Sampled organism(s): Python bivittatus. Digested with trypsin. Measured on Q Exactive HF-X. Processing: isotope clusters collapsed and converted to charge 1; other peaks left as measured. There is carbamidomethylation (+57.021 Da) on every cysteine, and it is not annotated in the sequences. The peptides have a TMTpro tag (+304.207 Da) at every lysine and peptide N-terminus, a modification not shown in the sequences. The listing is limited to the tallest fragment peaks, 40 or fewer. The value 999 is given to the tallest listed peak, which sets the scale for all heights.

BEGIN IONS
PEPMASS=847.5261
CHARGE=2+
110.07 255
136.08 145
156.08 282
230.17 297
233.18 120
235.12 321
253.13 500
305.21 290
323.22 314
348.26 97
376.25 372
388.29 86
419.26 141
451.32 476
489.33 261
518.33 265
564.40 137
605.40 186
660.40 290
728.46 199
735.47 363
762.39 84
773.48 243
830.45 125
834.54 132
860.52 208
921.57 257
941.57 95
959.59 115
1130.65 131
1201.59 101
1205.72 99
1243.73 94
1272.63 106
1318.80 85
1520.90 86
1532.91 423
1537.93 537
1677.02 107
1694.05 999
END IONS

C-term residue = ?
K (lysine).

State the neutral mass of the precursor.
Subtract 1.00728 from the m/z and multiply the result by 2: 1693.038 Da.

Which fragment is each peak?
* 305.21 = tag ion
* 348.26 = a1
* 376.25 = b1
* 451.32 = y1
* 489.33 = b2
* 564.40 = y2
* 660.40 = b4
* 735.47 = y4
* 773.48 = b5
* 834.54 = y5
* 860.52 = b6
* 921.57 = y6
* 941.57 = b7-H2O
* 959.59 = b7
* 1130.65 = b9
* 1205.72 = y9
* 1243.73 = b10
* 1318.80 = y10
* 1694.05 = parent

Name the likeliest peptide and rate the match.
ALGNISVGNLK
Estimated probability: 0.99
Alternative assignments: -